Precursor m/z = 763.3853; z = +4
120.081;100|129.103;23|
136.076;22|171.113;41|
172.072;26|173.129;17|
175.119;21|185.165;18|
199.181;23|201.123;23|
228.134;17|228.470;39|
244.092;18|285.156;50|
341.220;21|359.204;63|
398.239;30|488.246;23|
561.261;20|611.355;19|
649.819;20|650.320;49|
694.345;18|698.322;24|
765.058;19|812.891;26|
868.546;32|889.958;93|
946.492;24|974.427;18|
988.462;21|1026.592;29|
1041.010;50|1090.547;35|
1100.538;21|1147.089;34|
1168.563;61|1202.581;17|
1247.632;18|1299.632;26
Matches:
- LGGGSGESILVSQLQHGLTLEFEHSDSPR (confidence 90%)
Modified residues: none
Formula: C131H208N38O46
Calculated mass: 3049.5105 Da
Mass error: +0.5 ppm
Matched intensity: 48%
Backbone bonds with an ion: 12 of 28
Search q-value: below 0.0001
Measured neutral mass: 3049.512 Da
Residues the ladder does not order: L1-G2, S5-I9, S12-Q15, H16-E21, F22-E23, S25-D26, S27-P28
Peaks accounted for:
- 120.081: F immonium
- 171.113: b2
- 172.072: internal GGG
- 173.129: internal SI-CO
- 175.119: y1
- 201.123: internal SI
- 228.134: b3
- 285.156: b4
- 359.204: y3
- 561.261: y5
- 694.345: y18(3+)
- 698.322: y6
- 765.058: y20(3+)
- 812.891: y14(2+)
- 974.427: y8
- 1041.010: y18(2+)
- 1090.547: y19(2+)
- 1147.089: y20(2+)

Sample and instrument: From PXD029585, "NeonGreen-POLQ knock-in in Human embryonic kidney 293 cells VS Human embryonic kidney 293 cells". Derived from Homo sapiens. Experimental condition: strain: HEK-293T; material: nuclear extract; extract: mNeonGreen-Trap immunoprecipitation. Proteolysis: trypsin. The fragmentation method was HCD, and the measurements were made on Orbitrap Exploris 480.